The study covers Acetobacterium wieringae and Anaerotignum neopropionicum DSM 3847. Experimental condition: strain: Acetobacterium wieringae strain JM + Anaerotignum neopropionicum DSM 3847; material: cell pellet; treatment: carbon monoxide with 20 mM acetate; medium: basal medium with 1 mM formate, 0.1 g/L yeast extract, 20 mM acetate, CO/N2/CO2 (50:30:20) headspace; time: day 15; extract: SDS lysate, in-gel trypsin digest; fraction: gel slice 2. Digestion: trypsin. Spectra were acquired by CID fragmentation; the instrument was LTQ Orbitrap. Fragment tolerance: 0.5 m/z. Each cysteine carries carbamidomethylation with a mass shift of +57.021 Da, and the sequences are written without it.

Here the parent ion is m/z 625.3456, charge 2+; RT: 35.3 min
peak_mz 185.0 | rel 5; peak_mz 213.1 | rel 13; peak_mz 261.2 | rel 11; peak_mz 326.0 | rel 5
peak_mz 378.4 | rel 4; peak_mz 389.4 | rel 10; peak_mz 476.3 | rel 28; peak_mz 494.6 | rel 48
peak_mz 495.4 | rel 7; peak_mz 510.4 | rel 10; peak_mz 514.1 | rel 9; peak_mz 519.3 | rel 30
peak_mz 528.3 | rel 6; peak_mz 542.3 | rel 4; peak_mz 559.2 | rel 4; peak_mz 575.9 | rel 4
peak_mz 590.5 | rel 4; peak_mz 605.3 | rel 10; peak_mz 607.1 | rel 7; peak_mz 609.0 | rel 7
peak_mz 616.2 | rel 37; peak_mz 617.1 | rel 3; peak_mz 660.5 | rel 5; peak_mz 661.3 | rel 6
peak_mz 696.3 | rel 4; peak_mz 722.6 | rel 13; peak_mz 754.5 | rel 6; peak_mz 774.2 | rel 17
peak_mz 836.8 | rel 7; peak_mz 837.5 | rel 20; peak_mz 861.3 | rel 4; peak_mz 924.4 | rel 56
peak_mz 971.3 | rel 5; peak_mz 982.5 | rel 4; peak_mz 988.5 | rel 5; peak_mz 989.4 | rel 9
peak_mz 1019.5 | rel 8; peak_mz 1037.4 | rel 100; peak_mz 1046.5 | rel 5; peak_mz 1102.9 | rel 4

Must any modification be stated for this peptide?
Modifications to report: none.

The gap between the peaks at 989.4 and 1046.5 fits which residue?
The spacing of 57.1 matches glycine (G), whose residue mass is 57.0.

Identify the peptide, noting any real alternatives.
VILSDVFSQGGK 99%

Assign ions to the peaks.
  1037.4 y10
  924.4 y9
  616.2 precursor-H2O(2+)
  519.3 y10(2+)
  476.3 y5
  837.5 y8
  774.2 b7
  213.1 b2
  722.6 y7
  261.2 y3
  389.4 y4
  510.4 b5-H2O
  605.3 y6-H2O
  989.4 b9
  1019.5 y10-H2O
  528.3 b5
  1046.5 b10
  185.0 a2
  575.9 y11(2+)